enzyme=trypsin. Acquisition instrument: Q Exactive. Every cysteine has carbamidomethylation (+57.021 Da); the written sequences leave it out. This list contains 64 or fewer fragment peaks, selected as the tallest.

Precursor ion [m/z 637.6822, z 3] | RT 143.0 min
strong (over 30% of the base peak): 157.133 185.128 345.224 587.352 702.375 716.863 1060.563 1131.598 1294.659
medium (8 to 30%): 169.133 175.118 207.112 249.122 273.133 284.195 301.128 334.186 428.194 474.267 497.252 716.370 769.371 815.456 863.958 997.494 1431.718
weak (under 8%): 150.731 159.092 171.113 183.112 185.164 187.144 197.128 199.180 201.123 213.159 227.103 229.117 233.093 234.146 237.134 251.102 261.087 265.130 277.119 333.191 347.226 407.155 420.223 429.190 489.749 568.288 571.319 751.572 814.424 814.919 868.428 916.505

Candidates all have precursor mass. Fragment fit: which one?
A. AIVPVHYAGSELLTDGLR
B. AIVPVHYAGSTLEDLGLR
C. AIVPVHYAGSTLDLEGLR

The answer is C. b and y ions matched in the spectrum: 12 for A, 14 for B and 16 for C.

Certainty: 99%
Annotated peaks: 157.133 a2; 169.133 int. VP-CO; 171.113 int. GL; 175.118 y1; 185.128 b2; 185.164 int. IV-CO; 197.128 int. VP; 201.123 int. LD-CO; 213.159 int. IV; 229.117 int. LD; 237.134 int. VH; 273.133 int. HY-CO; 284.195 b3; 301.128 int. HY; 334.186 int. PVH; 345.224 y3; 429.190 int. HYAG; 474.267 y4; 497.252 int. PVHY; 568.288 int. PVHYA; 587.352 y5; 702.375 y6; 716.370 y13²⁺; 814.424 y15²⁺; 814.919 y15²⁺ 13C; 815.456 y7; 863.958 y16²⁺; 916.505 y8; 1060.563 y10; 1131.598 y11; 1294.659 y12; 1431.718 y13